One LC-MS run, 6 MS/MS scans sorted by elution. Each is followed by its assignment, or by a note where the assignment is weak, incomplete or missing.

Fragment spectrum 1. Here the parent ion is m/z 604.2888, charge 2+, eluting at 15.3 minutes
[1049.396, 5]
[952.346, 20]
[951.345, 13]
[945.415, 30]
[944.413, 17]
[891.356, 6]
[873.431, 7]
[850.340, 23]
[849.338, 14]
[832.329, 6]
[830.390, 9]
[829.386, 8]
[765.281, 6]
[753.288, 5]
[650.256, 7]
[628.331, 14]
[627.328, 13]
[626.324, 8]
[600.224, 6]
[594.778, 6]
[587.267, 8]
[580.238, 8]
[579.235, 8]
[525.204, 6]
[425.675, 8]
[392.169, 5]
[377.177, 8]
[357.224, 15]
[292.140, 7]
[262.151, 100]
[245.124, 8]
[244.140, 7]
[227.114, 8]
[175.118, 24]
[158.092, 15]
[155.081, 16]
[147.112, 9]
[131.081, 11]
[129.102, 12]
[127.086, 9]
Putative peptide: (+26.02)-GAHPSGGADDVAK (less likely, 35%)
What each peak is: 155.081 -> b2+ | 129.102 -> y1-H2O+ | 127.086 -> a2+ | 147.112 -> y1+ | 292.140 -> b3+ | 891.356 -> b10+

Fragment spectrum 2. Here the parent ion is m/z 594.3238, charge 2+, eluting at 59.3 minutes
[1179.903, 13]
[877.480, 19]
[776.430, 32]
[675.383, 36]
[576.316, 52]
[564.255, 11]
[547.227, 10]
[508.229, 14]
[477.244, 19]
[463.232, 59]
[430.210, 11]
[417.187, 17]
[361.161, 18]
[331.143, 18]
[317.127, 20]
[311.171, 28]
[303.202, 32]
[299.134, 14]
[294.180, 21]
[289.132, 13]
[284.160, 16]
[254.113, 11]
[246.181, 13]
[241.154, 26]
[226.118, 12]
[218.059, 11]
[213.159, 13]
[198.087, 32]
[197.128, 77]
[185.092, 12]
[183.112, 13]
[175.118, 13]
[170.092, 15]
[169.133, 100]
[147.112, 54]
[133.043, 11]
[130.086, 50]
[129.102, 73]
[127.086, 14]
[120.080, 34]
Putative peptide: (+26.02)-LGNTTVIC(+57.02)GVK (highly likely, 90%)
Share of listed intensity explained: 67%; Bonds covered: 9 of 10; From protein: Exosome complex component RRP43 (EXOSC8, Q96B26); Stretches of unproven order: L1-G2
What each peak is: 169.133 -> a2+ | 197.128 -> b2+ | 129.102 -> y1-H2O+ | 463.232 -> y4+ | 147.112 -> y1+ | 576.316 -> y5+ | 130.086 -> y1-NH3+ | 675.383 -> y6+ | 303.202 -> y3+ | 776.430 -> y7+ | 311.171 -> b3+ | 317.127 -> internal-C(+57.02)GV | 877.480 -> y8+ | 331.143 -> internal-IC(+57.02)G | 213.159 -> internal-VI | 246.181 -> y2+ | 218.059 -> internal-C(+57.02)G | 430.210 -> internal-VIC(+57.02)G | 133.043 -> imm C(cam)

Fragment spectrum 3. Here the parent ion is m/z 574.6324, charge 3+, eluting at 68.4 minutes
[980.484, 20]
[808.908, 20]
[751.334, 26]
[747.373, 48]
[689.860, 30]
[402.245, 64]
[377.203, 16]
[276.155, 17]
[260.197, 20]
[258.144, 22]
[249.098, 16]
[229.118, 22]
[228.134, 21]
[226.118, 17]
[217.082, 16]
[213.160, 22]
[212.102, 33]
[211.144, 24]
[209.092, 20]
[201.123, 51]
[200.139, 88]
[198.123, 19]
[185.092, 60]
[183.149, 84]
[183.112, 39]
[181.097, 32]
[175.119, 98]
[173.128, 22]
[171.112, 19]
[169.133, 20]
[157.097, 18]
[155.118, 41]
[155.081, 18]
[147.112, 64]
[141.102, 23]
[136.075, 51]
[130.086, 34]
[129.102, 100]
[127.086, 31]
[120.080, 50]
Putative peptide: (+26.02)-QASIQHIQNAIDTEK (about even, 40%)
What each peak is: 129.102 -> y1-H2O+ | 147.112 -> y1+ | 130.086 -> y1-NH3+ | 127.086 -> a1+ | 258.144 -> y2-H2O+ | 209.092 -> b2-NH3+ | 198.123 -> a2+ | 155.081 -> b1+ | 226.118 -> b2+ | 276.155 -> y2+ | 377.203 -> y3+

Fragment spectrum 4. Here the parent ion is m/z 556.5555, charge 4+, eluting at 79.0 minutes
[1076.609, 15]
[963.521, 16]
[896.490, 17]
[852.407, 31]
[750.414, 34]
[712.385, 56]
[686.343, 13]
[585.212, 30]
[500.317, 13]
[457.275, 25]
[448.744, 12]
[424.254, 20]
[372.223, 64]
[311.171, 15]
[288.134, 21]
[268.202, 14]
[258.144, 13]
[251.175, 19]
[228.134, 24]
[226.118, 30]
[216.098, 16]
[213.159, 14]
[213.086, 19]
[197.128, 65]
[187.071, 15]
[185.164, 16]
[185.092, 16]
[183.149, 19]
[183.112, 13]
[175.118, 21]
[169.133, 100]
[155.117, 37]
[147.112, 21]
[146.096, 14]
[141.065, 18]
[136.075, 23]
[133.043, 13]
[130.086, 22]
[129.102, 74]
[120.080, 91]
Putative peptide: (+26.02)-LKPDEGGEVPVLNVSYKPQK (less likely, 35%)
What each peak is: 129.102 -> y1-H2O+ | 372.223 -> y3+ | 750.414 -> y6+ | 852.407 -> b8+ | 585.212 -> internal-PDEGGE | 136.075 -> imm Y | 130.086 -> y1-NH3+ | 147.112 -> y1+ | 424.254 -> internal-PVLN | 251.175 -> b2-NH3+ | 963.521 -> y8+ | 1076.609 -> y9+ | 268.202 -> b2+ | 500.317 -> y4+ | 258.144 -> y2-NH3+

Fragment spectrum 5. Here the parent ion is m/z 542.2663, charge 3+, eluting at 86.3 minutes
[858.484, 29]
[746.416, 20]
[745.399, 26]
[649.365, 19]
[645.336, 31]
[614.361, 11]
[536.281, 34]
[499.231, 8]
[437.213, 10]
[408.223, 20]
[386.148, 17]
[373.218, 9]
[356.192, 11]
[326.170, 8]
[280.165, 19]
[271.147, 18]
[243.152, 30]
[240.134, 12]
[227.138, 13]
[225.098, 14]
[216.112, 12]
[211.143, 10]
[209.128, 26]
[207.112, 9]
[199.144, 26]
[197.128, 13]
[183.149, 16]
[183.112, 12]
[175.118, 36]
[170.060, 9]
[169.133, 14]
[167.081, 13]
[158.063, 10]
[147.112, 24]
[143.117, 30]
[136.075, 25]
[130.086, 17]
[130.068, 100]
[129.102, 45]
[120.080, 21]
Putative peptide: (+26.02)-MLLDSEQHPC(+57.02)QLK (about even, 40%)
What each peak is: 130.068 -> a1+ | 129.102 -> y1-H2O+ | 645.336 -> y5+ | 243.152 -> a2+ | 147.112 -> y1+ | 271.147 -> b2+ | 386.148 -> internal-PC(+57.02)Q | 130.086 -> y1-NH3+ | 158.063 -> b1+ | 499.231 -> internal-PC(+57.02)QL

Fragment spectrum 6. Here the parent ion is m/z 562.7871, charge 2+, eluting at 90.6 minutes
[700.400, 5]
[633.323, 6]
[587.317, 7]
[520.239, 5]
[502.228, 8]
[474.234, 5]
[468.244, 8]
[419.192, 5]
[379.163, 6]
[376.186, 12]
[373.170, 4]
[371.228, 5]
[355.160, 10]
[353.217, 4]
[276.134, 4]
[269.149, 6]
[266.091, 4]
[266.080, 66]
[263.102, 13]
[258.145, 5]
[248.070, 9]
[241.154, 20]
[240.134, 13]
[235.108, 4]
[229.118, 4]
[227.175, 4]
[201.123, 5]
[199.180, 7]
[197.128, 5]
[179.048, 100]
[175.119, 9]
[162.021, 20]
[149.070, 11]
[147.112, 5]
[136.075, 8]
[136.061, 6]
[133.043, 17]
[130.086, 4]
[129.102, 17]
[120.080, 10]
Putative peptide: EKDFIILSC(+57.02) (almost certain, 99%)
Share of listed intensity explained: 68%; Bonds covered: 7 of 8; From protein: Regulator of nonsense transcripts 1 (UPF1, Q92900); Stretches of unproven order: E1-K2
What each peak is: 179.048 -> y1+ | 266.080 -> y2+ | 133.043 -> imm C(cam) | 240.134 -> b2-H2O+ | 263.102 -> internal-DF | 376.186 -> internal-DFI | 355.160 -> b3-H2O+ | 120.080 -> imm F | 248.070 -> y2-H2O+ | 502.228 -> b4-H2O+ | 199.180 -> internal-II-CO | 587.317 -> y5-H2O+ | 633.323 -> b5+ | 379.163 -> y3+ | 520.239 -> b4+ | 201.123 -> internal-LS | 474.234 -> y4-H2O+ | 258.145 -> b2+ | 235.108 -> internal-DF-CO | 373.170 -> b3+ | 227.175 -> internal-II

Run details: Origin (species): Homo sapiens. Conditions of this sample: strain: OCI-AML5; material: cells. Peptides were generated by digestion with trypsin. Spectra were acquired by HCD fragmentation; the instrument was Q Exactive HF.